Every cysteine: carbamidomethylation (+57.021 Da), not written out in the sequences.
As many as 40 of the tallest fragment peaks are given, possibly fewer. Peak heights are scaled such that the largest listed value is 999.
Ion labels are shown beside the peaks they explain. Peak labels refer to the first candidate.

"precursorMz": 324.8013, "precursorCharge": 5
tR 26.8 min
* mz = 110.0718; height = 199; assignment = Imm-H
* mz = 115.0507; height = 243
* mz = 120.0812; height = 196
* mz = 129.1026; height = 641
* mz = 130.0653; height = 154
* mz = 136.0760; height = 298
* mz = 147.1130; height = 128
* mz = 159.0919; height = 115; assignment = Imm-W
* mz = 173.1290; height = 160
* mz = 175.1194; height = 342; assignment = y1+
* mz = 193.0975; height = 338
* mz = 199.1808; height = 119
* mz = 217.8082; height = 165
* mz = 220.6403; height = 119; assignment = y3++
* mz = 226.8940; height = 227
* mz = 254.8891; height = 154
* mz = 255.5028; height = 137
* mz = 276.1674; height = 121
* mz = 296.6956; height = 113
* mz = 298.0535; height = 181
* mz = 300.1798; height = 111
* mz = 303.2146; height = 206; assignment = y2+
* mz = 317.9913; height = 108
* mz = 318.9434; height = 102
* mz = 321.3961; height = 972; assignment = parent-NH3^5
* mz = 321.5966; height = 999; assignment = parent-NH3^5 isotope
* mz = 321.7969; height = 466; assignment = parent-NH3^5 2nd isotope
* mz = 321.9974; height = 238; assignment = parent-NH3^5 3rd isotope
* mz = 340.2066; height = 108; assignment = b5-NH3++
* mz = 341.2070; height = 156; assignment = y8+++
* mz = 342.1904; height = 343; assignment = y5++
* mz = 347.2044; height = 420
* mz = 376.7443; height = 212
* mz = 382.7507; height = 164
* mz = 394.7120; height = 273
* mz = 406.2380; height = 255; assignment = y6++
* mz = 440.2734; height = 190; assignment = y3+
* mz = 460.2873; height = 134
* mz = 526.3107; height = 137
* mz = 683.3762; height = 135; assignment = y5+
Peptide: KRKWPLKGWHKR
Probability correct: 99%
Mods: none | Chemical formula: C77H122N26O13 | Calculated monoisotopic mass: 1618.9685 Da | Intensity explained: 49% | Bonds covered: 6 of 11

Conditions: The sample was obtained from Homo sapiens. The digesting enzyme was trypsin. The fragmentation method was HCD.